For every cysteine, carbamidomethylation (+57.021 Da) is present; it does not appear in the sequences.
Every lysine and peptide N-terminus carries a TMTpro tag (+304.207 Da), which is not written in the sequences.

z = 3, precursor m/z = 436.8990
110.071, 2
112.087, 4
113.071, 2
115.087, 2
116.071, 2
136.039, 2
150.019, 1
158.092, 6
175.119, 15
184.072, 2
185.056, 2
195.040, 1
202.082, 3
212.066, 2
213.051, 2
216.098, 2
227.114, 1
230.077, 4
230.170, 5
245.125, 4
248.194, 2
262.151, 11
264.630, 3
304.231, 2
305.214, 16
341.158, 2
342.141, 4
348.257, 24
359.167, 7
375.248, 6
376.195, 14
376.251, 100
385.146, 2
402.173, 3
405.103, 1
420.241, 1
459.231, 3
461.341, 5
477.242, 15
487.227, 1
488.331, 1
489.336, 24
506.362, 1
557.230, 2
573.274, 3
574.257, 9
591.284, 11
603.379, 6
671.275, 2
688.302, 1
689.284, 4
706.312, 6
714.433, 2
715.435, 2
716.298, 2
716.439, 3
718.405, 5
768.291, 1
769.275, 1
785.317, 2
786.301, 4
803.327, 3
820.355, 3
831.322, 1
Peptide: AINDNTNSR (0.99)
Modifications: only the fixed ones
Formula: C46[13C]7H90N16[15N]2O20
Monoisotopic mass: 1307.6754 Da
Error: -0.2 ppm
Intensity explained: 80%
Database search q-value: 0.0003
Source protein: Transmembrane emp24 domain-containing protein 2 (TMED2, Q15363)
Measured neutral mass: 1307.675 Da
Identified fragments:
110.071, 2 (?)
112.087, 4 (imm(R-NH3))
113.071, 2 (?)
115.087, 2 (?)
116.071, 2 (?)
136.039, 2 (?)
150.019, 1 (?)
158.092, 6 (y1-NH3)
175.119, 15 (y1)
184.072, 2 (int NS-H2O)
185.056, 2 (?)
195.040, 1 (?)
202.082, 3 (int NS)
212.066, 2 (?)
213.051, 2 (?)
216.098, 2 (int NT)
227.114, 1 (?)
230.077, 4 (int ND)
230.170, 5 (?)
245.125, 4 (y2-NH3)
248.194, 2 (?)
262.151, 11 (y2)
264.630, 3 (?)
304.231, 2 (?)
305.214, 16 (tag ion)
341.158, 2 (?)
342.141, 4 (?)
348.257, 24 (a1)
359.167, 7 (y3-NH3)
375.248, 6 (?)
376.195, 14 (y3)
376.251, 100 (b1)
385.146, 2 (?)
402.173, 3 (?)
405.103, 1 (?)
420.241, 1 (?)
459.231, 3 (y4-H2O)
461.341, 5 (a2)
477.242, 15 (y4)
487.227, 1 (?)
488.331, 1 (?)
489.336, 24 (b2)
506.362, 1 (?)
557.230, 2 (?)
573.274, 3 (y5-H2O)
574.257, 9 (y5-NH3)
591.284, 11 (y5)
603.379, 6 (b3)
671.275, 2 (?)
688.302, 1 (y6-H2O)
689.284, 4 (y6-NH3)
706.312, 6 (y6)
714.433, 2 (?)
715.435, 2 (?)
716.298, 2 (?)
716.439, 3 (?)
718.405, 5 (b4)
768.291, 1 (?)
769.275, 1 (?)
785.317, 2 (?)
786.301, 4 (?)
803.327, 3 (y7-NH3)
820.355, 3 (y7)
831.322, 1 (?)

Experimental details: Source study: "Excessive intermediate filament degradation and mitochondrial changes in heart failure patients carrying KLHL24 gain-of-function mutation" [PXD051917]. Organism: Homo sapiens. Proteins were proteolysed with trypsin. Fragmentation: HCD; instrument: Orbitrap Exploris 480.